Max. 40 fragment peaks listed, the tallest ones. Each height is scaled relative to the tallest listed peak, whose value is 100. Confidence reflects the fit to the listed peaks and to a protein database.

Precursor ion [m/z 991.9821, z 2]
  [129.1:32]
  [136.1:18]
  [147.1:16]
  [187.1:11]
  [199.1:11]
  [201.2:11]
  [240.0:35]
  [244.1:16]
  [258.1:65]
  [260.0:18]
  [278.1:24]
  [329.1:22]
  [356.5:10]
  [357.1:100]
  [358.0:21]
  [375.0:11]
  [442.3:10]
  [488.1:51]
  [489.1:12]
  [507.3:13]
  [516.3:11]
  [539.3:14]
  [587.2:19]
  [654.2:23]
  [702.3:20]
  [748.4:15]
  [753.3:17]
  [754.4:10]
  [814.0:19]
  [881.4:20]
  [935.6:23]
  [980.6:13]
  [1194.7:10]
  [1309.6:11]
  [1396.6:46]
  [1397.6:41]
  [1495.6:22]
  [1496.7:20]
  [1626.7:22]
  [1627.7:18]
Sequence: [Acetyl]-ASGVMVSDDVVKVFNDMK (0.99)
PTMs: acetylation on the N-terminus
Elemental formula: C85H139N21O29S2
Calculated mass: 1981.9489 Da
Matched intensity: 87%
Bond coverage: 15 of 17
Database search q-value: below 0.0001
Organism: Xenopus laevis
Precursor neutral mass: 1981.950 Da
Residues the ladder does not order: D9-V10, N15-D16
Annotation: [(147.1, "y1+"), (278.1, "y2+"), (507.3, "y4+"), (654.2, "y5+"), (753.3, "y6+"), (881.4, "y7+"), (980.6, "y8+"), (1194.7, "y10+"), (1309.6, "y11+"), (1396.6, "y12+"), (1495.6, "y13+"), (748.4, "y13++"), (1626.7, "y14+"), (814.0, "y14++"), (935.6, "y17++"), (201.2, "b2+"), (258.1, "b3+"), (357.1, "b4+"), (488.1, "b5+"), (587.2, "b6+"), (129.1, "y1-H2O+"), (260.0, "y2-H2O+"), (375.0, "y3-H2O+"), (240.0, "b3-H2O+"), (329.1, "a4+"), (358.0, "b4+ 13C"), (489.1, "b5+ 13C"), (754.4, "y6+ 13C"), (1397.6, "y12+ 13C"), (1496.7, "y13+ 13C"), (1627.7, "y14+ 13C")]

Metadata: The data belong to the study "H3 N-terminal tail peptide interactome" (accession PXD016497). The sample was taken from Xenopus laevis. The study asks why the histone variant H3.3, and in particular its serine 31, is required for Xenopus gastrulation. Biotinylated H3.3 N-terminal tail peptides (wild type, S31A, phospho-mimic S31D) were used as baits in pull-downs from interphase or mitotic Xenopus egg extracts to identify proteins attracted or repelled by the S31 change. Conditions of this sample: material: egg extract; extract: biotinylated H3.3 N-terminal tail peptide pull-down, streptavidin beads. The protease here was trypsin. Acquisition: HCD on Orbitrap Fusion. Fragment masses are of low resolution, good to about 0.5 m/z.